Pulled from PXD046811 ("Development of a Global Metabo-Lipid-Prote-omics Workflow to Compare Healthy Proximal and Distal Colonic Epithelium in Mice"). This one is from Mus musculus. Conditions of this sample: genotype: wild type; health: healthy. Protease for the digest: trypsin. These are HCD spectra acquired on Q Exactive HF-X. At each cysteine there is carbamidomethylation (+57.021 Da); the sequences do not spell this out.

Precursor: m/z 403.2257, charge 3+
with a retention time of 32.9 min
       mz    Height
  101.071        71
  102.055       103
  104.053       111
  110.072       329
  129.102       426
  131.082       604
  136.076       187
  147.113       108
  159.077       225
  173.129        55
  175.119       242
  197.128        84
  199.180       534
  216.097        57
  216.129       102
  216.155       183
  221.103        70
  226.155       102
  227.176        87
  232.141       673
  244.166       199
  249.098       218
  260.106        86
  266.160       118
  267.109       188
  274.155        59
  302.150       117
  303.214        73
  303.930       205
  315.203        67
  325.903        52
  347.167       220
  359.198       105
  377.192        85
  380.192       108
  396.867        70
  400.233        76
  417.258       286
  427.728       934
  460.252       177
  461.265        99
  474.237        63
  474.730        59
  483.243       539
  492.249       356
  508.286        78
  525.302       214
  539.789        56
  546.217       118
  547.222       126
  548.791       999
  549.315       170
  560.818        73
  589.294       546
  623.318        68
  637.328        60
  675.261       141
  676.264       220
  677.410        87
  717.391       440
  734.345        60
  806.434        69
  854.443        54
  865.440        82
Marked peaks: 147.113 (y1 +K), 244.166 (y2 +P), 315.203 (y3 +A), 549.315 (y5 +PH), 677.410 (y6 +K), 461.265 (y8++ +ML), 525.302 (y10++ +GA), 560.818 (y11++ +A), 159.077 (b2 +SA), 216.097 (b3 +G), 129.102 (y1-H2O), 226.155 (y2-H2O), 474.237 (b10-NH3++), 131.082 (a2), 104.053 (Imm-M), 110.072 (Imm-H)
Call: SAGAMLKPHAPK [high]
Elemental formula: C53H90N16O14S
Monoisotopic mass: 1206.6543 Da
Matched intensity: 23%
Protein: Proteasome adapter and scaffold protein ECM29 (Ecpas, Q6PDI5)
Residues: 1279-1290
Protein's organism: Mus musculus
Precursor neutral mass: 1206.655 Da
Another precursor seems to contribute: LLEHKEIDGR/3 at m/z 403.89, with 175.119 (y1), 227.176 (b2), 232.141 (y2), 347.167 (y3), 460.252 (y4), 589.294 (y5), 717.391 (y6), 854.443 (y7)